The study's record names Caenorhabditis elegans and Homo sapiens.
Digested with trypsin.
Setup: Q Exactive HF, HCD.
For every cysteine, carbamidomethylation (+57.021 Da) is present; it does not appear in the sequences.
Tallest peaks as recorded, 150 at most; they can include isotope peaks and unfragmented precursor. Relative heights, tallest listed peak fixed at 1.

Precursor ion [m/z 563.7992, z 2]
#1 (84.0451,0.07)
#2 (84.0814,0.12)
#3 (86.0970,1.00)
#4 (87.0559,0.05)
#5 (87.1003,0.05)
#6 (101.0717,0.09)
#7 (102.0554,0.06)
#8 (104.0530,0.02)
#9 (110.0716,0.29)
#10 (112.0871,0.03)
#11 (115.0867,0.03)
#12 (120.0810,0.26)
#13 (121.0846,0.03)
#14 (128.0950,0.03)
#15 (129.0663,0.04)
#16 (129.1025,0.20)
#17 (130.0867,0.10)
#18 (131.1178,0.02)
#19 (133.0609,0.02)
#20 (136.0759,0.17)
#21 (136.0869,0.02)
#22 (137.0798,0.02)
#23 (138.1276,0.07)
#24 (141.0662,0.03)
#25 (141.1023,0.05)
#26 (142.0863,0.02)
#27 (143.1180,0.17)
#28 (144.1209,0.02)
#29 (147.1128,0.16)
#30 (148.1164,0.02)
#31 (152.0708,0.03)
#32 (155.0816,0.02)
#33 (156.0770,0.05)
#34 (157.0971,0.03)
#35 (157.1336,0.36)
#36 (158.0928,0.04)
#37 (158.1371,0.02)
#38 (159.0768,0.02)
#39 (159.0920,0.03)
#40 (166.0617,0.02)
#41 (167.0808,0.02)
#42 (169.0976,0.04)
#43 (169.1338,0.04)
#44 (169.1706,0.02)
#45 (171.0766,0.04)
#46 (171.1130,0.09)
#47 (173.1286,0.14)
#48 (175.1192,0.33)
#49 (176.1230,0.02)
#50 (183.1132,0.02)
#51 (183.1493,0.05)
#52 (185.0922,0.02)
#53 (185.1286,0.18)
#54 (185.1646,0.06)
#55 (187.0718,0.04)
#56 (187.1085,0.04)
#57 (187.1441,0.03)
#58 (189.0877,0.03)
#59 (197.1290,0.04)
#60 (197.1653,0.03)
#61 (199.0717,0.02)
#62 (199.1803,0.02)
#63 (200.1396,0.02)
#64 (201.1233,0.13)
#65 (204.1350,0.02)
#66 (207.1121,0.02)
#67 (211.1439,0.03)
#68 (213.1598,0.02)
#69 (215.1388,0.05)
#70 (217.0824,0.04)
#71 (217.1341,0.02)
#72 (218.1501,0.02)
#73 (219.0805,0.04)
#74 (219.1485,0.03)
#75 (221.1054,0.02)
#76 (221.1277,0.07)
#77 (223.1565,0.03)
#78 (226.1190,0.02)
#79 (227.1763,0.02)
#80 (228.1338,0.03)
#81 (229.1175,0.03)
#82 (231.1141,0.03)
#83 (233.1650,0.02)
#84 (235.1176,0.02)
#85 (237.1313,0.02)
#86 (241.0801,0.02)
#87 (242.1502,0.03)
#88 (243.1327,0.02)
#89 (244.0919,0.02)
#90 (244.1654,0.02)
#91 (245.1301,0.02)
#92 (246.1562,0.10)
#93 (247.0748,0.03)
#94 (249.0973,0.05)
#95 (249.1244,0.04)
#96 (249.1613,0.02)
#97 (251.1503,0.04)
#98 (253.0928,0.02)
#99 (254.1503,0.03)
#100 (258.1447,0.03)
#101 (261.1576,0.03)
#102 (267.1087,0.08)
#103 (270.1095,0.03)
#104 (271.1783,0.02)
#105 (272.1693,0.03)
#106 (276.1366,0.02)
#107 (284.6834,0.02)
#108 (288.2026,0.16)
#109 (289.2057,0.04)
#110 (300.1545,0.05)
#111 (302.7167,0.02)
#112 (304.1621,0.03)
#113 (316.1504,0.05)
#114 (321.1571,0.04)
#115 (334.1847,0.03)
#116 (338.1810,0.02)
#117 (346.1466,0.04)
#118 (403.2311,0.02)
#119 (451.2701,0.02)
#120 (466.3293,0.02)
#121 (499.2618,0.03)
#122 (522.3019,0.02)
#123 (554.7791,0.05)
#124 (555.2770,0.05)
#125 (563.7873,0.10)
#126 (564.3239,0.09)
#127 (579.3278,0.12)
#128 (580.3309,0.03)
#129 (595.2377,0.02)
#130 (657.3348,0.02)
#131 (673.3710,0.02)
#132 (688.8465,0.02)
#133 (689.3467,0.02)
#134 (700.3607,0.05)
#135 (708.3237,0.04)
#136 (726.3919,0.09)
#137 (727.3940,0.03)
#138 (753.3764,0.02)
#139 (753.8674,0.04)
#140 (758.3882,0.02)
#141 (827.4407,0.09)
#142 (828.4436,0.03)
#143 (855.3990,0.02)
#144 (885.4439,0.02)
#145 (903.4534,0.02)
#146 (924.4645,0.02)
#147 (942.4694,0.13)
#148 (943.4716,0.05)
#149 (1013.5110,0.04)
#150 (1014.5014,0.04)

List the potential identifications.
LAN[+0.9840]TFGALYR 0.99

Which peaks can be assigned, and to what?
86.10 immonium L/I, 87.10 immonium L/I 13C, 101.07 GA-28 internal, 112.09 immonium R-17, 120.08 immonium F, 121.08 immonium F 13C, 129.07 GA internal, 136.08 immonium Y, 137.08 immonium Y 13C, 157.13 a2, 158.09 y1-17, 158.14 a2 13C, 159.08 AN[+0.9840]-28 internal, 175.12 y1, 176.12 y1 13C, 185.13 b2, 187.07 AN[+0.9840] internal, 189.09 N[+0.9840]T-28 internal, 199.07 N[+0.9840]T-18 internal, 217.08 N[+0.9840]T internal, 221.13 TF-28 internal, 231.11 TF-18 internal, 242.15 GAL internal, 249.12 TF internal, 276.14 FGA internal, 300.15 b3, 321.16 y2-17, 338.18 y2, 451.27 y3, 522.30 y4, 579.33 y5, 580.33 y5 13C, 726.39 y6, 727.39 y6 13C, 827.44 y7, 828.44 y7 13C, 924.46 y8-18, 942.47 y8, 943.47 y8 13C, 1013.51 y9

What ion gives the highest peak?
Peak m/z 86.0970 -> immonium L/I: the immonium ion of leucine or isoleucine.

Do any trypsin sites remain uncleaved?
No.

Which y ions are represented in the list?
y1, y2, y3, y4, y5, y6, y7, y8 and y9.

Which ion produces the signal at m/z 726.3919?
Identity of m/z 726.3919: y6 - the last 6 residues (FGALYR), charge 1+.